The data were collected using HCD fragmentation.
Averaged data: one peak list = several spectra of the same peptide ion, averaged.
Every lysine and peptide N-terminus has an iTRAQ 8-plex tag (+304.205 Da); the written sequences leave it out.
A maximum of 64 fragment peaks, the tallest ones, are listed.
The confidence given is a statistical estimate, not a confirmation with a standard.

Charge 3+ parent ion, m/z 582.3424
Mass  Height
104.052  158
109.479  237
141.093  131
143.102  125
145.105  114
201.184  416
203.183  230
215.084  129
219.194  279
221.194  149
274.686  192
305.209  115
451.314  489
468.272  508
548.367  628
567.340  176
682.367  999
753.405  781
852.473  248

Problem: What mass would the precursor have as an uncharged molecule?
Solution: By the relation M = (m/z − 1.00728) × 3, M is 1744.005 Da.

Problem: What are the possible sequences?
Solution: YVDAVMTIPK (99%)

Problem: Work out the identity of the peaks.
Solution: imm. M at 104.052, y2++ at 274.686, whole tag at 305.209, y1+ at 451.314, b1+ at 468.272, y2+ at 548.367, b2+ at 567.340, b3+ at 682.367, b4+ at 753.405, b5+ at 852.473